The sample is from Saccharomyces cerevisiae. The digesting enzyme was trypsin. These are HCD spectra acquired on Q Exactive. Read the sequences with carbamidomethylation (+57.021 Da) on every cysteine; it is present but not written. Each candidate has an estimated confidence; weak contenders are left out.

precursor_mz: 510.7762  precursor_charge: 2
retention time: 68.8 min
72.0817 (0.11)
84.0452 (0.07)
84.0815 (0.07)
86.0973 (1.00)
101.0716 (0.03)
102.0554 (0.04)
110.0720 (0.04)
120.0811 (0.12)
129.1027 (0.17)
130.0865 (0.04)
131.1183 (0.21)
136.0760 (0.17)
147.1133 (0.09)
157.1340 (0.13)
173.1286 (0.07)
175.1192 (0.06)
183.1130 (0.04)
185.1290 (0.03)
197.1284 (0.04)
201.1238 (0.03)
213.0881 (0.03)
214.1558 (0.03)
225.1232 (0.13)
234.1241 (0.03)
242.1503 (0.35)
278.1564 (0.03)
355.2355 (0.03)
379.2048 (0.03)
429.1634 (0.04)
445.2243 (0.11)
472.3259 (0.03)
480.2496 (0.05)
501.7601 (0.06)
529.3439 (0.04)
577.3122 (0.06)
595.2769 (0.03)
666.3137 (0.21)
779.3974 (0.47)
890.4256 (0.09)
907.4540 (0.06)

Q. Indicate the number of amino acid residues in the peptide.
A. Number of residues: 9.

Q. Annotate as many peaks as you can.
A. 147.1133 [y1+] | 278.1564 [y2+] | 379.2048 [y3+] | 480.2496 [y4+] | 666.3137 [y6+] | 779.3974 [y7+] | 907.4540 [y8+] | 242.1503 [b2+] | 355.2355 [b3+] | 129.1027 [y1-H2O+] | 130.0865 [y1-NH3+] | 890.4256 [y8-NH3+] | 445.2243 [y8-H2O++] | 225.1232 [b2-NH3+] | 214.1558 [a2+] | 84.0452 [imm. E-H2O] | 84.0815 [imm. K-NH3] | 86.0973 [imm. L/I] | 101.0716 [imm. Q] | 102.0554 [imm. E]

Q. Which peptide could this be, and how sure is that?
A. IQLGETTMK
Chance of being right: 0.99